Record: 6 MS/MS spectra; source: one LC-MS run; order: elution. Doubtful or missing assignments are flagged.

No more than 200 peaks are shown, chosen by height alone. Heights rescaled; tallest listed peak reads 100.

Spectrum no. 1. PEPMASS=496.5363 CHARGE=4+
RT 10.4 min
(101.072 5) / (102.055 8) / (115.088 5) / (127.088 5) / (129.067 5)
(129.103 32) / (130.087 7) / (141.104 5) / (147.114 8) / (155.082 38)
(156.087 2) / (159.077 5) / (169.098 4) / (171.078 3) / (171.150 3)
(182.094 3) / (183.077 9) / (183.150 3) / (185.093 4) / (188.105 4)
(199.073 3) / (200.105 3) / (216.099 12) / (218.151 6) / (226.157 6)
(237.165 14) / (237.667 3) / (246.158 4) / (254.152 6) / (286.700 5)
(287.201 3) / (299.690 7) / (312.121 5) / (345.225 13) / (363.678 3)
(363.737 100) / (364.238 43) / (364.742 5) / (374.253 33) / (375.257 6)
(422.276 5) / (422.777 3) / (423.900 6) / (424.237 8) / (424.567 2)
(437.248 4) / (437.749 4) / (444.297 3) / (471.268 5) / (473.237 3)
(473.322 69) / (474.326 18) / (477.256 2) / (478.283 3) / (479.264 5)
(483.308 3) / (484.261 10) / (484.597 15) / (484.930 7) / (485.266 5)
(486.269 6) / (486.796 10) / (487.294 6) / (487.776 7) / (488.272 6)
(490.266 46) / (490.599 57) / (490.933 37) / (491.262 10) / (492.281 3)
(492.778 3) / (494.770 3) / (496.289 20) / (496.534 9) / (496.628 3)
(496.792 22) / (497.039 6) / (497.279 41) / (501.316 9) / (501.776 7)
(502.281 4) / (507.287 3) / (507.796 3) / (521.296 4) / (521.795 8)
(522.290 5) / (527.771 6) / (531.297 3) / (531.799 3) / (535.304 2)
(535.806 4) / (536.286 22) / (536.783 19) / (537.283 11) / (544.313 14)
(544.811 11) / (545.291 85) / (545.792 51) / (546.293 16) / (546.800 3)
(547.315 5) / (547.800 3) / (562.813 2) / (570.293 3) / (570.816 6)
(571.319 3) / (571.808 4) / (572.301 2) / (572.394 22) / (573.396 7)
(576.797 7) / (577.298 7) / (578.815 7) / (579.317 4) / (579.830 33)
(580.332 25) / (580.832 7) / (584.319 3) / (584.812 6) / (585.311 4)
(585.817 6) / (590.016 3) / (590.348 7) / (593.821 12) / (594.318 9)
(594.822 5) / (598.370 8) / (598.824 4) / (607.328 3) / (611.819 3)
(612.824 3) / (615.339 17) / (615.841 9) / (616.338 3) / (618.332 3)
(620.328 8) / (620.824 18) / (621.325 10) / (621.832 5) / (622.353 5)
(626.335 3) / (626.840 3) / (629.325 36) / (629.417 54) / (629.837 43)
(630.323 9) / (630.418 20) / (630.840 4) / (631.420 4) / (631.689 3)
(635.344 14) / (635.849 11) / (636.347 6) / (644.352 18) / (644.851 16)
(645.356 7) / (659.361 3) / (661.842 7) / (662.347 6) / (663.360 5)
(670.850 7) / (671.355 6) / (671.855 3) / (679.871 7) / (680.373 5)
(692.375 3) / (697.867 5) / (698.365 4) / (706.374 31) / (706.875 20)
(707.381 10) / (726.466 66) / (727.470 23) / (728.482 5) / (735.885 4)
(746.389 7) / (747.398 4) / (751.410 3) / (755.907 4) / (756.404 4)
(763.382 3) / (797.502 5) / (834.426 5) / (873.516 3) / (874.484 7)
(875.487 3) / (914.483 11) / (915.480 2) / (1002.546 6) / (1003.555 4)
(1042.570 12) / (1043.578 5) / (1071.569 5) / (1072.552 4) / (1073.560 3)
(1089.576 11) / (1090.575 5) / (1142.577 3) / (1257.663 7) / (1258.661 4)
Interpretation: TNKYRPIESPAPGVVARK
Assignment confidence: 0.99
Modifications: none; Formula: C88H147N27O25; Theoretical neutral mass: 1982.1061 Da; Bonds covered: 13 of 17; Protein: ATP synthase subunit alpha (atpA, A0A8S0W1Q7); Location: 128-145; Taxon: Acididesulfobacillus acetoxydans
Peak assignments:
102.055 → Imm-E
127.088 → int(PG-CO)
129.103 → y1-H2O
130.087 → y1-NH3
141.104 → int(PA-CO)
147.114 → y1
155.082 → int(PG)
156.087 → int(PG) 13C
169.098 → int(PA)
185.093 → int(SP)
188.105 → a2
199.073 → b2-NH3
216.099 → b2
237.165 → y4 2+
237.667 → y4 2+ 13C
254.152 → int(PGV)
286.700 → y5 2+
287.201 → y5 2+ 13C
363.737 → y7 2+
364.238 → y7 2+ 13C
364.742 → y7 2+ 13C2
374.253 → y3
375.257 → y3 13C
437.248 → b7 2+
437.749 → b7 2+ 13C
473.322 → y4
474.326 → y4 13C
492.281 → p-NH3 4+
496.289 → int(RPIE)
496.534 → p 4+
501.776 → b8 2+
502.281 → b8 2+ 13C
536.286 → b9-H2O 2+
536.783 → b9-H2O 2+ 13C
537.283 → b9-H2O 2+ 13C2
545.291 → b9 2+
545.792 → b9 2+ 13C
546.293 → b9 2+ 13C2
546.800 → b9 2+ 13C3
547.315 → y15 3+
572.394 → y5
573.396 → y5 13C
584.812 → b10-H2O 2+
585.311 → b10-H2O 2+ 13C
585.817 → b10-H2O 2+ 13C2
590.016 → y16 3+
593.821 → b10 2+
594.318 → b10 2+ 13C
594.822 → b10 2+ 13C2
620.328 → b11-H2O 2+
620.824 → b11-NH3 2+
621.325 → b11-NH3 2+ 13C
621.832 → b11-NH3 2+ 13C2
629.417 → y6
630.418 → y6 13C
631.420 → y6 13C2
663.360 → b5
697.867 → b13-NH3 2+
698.365 → b13-NH3 2+ 13C
706.374 → b13 2+
706.875 → b13 2+ 13C
707.381 → b13 2+ 13C2
726.466 → y7
727.470 → y7 13C
755.907 → b14 2+
756.404 → b14 2+ 13C
797.502 → y8
1002.546 → b8
1003.555 → b8 13C
1071.569 → b9-H2O
1072.552 → b9-NH3
1073.560 → b9-NH3 13C
1089.576 → b9
1090.575 → b9 13C
1257.663 → b11
1258.661 → b11 13C

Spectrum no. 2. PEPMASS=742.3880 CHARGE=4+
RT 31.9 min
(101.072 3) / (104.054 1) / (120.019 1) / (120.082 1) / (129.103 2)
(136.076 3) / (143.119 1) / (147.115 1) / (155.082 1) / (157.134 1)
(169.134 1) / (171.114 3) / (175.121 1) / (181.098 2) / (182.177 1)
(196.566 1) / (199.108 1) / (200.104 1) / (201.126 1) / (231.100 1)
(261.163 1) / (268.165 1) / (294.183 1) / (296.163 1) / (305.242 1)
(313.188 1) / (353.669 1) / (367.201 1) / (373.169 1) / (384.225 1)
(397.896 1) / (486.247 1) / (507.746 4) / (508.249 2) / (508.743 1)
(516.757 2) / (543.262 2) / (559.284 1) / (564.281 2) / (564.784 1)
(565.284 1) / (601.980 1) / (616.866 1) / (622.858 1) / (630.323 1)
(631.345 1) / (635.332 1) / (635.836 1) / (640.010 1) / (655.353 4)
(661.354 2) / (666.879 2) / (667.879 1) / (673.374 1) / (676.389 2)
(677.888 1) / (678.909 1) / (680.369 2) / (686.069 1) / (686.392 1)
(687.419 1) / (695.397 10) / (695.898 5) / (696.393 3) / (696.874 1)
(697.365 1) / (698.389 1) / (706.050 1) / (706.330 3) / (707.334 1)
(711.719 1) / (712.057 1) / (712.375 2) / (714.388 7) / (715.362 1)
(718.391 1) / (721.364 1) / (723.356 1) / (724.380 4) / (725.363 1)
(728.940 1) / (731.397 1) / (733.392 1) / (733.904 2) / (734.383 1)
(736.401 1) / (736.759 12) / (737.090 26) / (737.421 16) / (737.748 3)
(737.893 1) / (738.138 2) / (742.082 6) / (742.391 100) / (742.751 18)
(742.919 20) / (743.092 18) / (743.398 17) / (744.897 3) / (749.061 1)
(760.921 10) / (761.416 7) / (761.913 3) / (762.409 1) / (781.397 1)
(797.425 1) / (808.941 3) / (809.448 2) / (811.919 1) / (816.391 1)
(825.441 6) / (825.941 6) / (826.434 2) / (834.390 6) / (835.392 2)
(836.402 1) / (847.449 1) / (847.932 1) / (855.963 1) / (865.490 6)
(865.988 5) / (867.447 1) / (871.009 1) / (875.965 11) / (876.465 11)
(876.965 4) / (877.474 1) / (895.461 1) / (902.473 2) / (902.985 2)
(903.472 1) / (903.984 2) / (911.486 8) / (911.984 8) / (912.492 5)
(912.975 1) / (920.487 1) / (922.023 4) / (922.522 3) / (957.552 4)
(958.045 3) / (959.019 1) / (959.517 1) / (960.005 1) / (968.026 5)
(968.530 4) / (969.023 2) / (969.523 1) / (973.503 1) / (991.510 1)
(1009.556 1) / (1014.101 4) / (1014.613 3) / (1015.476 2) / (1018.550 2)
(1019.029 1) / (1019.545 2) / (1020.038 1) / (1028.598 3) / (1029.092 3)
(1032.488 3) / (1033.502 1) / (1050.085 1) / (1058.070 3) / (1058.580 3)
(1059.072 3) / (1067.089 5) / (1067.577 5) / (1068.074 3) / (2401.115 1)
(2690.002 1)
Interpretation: MPSAVGYQPTLATEMGTLQERITSTRK
Assignment confidence: 0.90
Modifications: none; Formula: C126H212N36O42S2; Theoretical neutral mass: 2965.5001 Da; Bonds covered: 13 of 26; Protein: ATP synthase subunit beta (atpD, A0A8S0XAE2); Location: 265-291; Taxon: Acididesulfobacillus acetoxydans
Peak assignments:
101.072 → Imm-Q
104.054 → Imm-M
129.103 → y1-H2O
136.076 → Imm-Y
147.115 → y1
486.247 → b5
543.262 → b6
666.879 → y11 2+
686.392 → y12-H2O 2+
687.419 → y6-H2O
695.397 → y12 2+
695.898 → y12 2+ 13C
706.330 → b7
707.334 → b7 13C
711.719 → y19 3+
712.057 → y19 3+ 13C
737.893 → p-H2O 4+
738.138 → p-NH3 4+
742.391 → p 4+
760.921 → y13 2+
761.416 → y13 2+ 13C
761.913 → y13 2+ 13C2
762.409 → y13 2+ 13C3
825.441 → y14 2+
825.941 → y14 2+ 13C
834.390 → b8
835.392 → b8 13C
836.402 → b8 13C2
867.447 → y15-NH3 2+
875.965 → y15 2+
902.473 → y16-H2O 2+
911.486 → y16 2+
911.984 → y16 2+ 13C
912.492 → y16 2+ 13C2
959.019 → y17-H2O 2+
959.517 → y17-H2O 2+ 13C
968.026 → y17 2+
968.530 → y17 2+ 13C
1009.556 → y18-H2O 2+
1015.476 → b10-NH3
1018.550 → y18 2+
1032.488 → b10
1058.070 → y19-H2O 2+
1058.580 → y19-H2O 2+ 13C
1067.089 → y19 2+
Probably mixed in: QALAILKEDRVLGLFPEGTR (3+, m/z 742.77): y1 175.121, b2 200.104, b3 313.188, b4 384.225, y5 559.284, y8 876.465

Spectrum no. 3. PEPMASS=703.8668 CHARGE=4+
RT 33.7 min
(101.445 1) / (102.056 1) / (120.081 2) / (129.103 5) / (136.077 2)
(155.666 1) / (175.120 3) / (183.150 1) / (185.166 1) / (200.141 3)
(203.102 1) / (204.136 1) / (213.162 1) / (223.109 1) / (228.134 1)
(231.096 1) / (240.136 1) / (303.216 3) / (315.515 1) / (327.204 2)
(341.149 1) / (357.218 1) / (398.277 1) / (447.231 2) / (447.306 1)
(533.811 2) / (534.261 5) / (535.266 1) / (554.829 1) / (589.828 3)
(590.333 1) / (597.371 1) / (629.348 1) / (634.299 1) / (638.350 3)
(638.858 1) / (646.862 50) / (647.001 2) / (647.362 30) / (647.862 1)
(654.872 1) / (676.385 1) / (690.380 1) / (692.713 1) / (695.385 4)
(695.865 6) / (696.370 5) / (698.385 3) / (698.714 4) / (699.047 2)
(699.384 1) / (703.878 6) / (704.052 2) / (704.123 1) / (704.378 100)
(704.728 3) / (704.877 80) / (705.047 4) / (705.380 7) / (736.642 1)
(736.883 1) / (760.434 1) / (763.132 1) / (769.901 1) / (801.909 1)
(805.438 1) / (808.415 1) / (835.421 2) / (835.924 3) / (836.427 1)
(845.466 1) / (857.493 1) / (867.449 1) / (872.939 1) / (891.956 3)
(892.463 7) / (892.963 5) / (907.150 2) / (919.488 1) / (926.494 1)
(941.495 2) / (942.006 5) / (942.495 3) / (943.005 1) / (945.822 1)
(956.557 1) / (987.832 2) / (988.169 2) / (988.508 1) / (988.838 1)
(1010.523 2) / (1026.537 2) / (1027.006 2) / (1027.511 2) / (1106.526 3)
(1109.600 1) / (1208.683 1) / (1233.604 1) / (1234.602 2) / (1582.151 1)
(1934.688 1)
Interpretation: TWKGYPFETINKLTDEELISGSQR
Assignment confidence: 0.90
Modifications: none; Formula: C126H194N32O41; Theoretical neutral mass: 2811.4079 Da; Bonds covered: 6 of 23; Protein: Winged helix-turn-helix DNA-binding domain protein (DEACI_0401, A0A8S0W1V4); Location: 31-54; Taxon: Acididesulfobacillus acetoxydans
Peak assignments:
102.056 → Imm-E
120.081 → Imm-F
136.077 → Imm-Y
175.120 → y1
447.231 → y4
534.261 → y5
535.266 → y5 13C
629.348 → y6-H2O
760.434 → y7
808.415 → b21 3+
1027.006 → b17 2+
1027.511 → b17 2+ 13C
1234.602 → y11

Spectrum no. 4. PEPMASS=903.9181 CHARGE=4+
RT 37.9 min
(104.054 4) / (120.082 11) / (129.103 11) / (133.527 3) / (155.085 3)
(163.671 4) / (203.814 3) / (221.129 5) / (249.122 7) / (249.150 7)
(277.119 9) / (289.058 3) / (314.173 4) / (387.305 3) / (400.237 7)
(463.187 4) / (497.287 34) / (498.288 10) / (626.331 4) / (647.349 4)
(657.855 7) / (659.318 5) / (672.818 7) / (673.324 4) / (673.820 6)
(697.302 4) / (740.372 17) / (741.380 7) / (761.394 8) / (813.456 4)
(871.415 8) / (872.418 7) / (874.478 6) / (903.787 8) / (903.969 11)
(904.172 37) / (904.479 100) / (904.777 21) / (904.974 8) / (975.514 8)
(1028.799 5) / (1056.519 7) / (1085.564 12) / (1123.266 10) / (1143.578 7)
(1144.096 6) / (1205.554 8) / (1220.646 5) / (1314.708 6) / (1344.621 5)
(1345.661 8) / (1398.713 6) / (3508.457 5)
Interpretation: EGNDLWNEMKESGVIDKMSM[Oxidation]VFGQMNEPPGAR
Assignment confidence: 0.25
Other candidates: EGNDLWNEM[Oxidation]KESGVIDKMSMVFGQMNEPPGAR, 0.20; EGNDLWNEMKESGVIDKM[Oxidation]SMVFGQMNEPPGAR, 0.15
These differ only in where the modification sits.
Peak assignments, taking the likeliest candidate:
104.054 → Imm-M
120.082 → Imm-F
249.150 → y5 2+
400.237 → y4
497.287 → y5
498.288 → y5 13C
626.331 → y6
697.302 → b6-H2O
740.372 → y7
741.380 → y7 13C
871.415 → y8
872.418 → y8 13C
1028.799 → y27 3+
1205.554 → b21 2+
Probably mixed in: KLGANIGINSSLDDPIETLNSLTNGR (3+, m/z 904.81): y6 647.349, y7 761.394, y8 874.478, y12 1314.708

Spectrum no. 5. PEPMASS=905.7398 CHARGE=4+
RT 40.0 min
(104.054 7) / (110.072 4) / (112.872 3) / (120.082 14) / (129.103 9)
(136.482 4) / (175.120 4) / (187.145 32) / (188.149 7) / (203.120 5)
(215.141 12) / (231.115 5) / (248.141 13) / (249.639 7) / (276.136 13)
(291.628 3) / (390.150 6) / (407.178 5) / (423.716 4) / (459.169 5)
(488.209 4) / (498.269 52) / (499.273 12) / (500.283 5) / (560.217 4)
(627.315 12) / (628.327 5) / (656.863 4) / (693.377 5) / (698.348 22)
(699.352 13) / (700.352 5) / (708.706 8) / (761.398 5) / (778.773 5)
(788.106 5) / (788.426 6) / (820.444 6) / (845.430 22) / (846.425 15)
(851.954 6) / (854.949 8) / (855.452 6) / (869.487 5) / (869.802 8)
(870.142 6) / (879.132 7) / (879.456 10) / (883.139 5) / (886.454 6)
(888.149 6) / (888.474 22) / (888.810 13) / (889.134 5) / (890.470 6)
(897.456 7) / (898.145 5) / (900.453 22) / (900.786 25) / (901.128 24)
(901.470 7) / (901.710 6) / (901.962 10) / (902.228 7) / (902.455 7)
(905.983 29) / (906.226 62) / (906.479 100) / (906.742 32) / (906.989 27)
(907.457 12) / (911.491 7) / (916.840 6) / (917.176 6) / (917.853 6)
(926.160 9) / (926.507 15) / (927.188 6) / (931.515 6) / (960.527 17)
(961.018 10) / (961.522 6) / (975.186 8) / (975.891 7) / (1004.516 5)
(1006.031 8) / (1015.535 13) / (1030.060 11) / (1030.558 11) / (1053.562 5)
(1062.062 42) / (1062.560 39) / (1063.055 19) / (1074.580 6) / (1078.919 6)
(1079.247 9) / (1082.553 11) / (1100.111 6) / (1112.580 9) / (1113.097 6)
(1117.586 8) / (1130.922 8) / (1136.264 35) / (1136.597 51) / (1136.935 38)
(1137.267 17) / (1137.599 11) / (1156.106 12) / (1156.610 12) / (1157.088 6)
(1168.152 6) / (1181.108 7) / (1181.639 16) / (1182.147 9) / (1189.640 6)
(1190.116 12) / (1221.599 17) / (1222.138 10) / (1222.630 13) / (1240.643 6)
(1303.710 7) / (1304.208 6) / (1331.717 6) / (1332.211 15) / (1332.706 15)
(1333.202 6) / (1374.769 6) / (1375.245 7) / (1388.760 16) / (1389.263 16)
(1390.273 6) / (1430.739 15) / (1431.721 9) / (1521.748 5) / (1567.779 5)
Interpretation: TLGDFQRLPLTSKEDLRLNYPFGLFAEPPER
Assignment confidence: 0.90
Modifications: none; Formula: C166H255N43O48; Theoretical neutral mass: 3618.8835 Da; Bonds covered: 10 of 30; Protein: Phenylacetate-coenzyme A ligase (DEACI_0825, A0A8S0XCR7); Location: 42-72; Taxon: Acididesulfobacillus acetoxydans
Peak assignments:
120.082 → Imm-F
175.120 → y1
187.145 → a2
188.149 → a2 13C
215.141 → b2
249.639 → y4 2+
498.269 → y4
499.273 → y4 13C
627.315 → y5
656.863 → b12-NH3 2+
698.348 → y6
699.352 → y6 13C
700.352 → y6 13C2
845.430 → y7
888.149 → b23 3+
931.515 → b8
1015.535 → y9
1181.108 → y20-NH3 2+
1189.640 → y20 2+
1331.717 → b23 2+
1332.211 → b23 2+ 13C
1332.706 → b23 2+ 13C2
1333.202 → b23 2+ 13C3

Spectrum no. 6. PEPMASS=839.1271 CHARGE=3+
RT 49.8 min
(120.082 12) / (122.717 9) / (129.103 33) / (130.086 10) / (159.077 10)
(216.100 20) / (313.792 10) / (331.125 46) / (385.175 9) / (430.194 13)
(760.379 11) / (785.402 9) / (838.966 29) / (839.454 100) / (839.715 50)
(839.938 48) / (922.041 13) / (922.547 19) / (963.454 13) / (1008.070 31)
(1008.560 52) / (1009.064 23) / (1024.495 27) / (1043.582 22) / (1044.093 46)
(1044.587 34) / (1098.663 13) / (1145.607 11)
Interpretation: TNDVAGDGTTTATVLAQAIIREGLK
Assignment confidence: 0.90
Modifications: none; Formula: C106H183N31O39; Theoretical neutral mass: 2514.3289 Da; Bonds covered: 6 of 24; Protein: Chaperonin GroEL (groEL, A0A8S0XW11); Location: 80-104; Taxon: Acididesulfobacillus acetoxydans
Peak assignments:
129.103 → y1-H2O
130.086 → y1-NH3
216.100 → b2
331.125 → b3
430.194 → b4
922.041 → y18 2+
922.547 → y18 2+ 13C
1008.070 → y20 2+
1043.582 → y21 2+
1098.663 → y10

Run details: Biological source: Acididesulfobacillus acetoxydans. Conditions of this sample: strain: DSM 29876; material: cells; medium: anoxic basal medium with glycerol and yeast extract; time: mid-exponential phase; treatment: sulfate as electron acceptor (20 mM sulfate). Digest: trypsin. These are HCD spectra acquired on Orbitrap Exploris 480.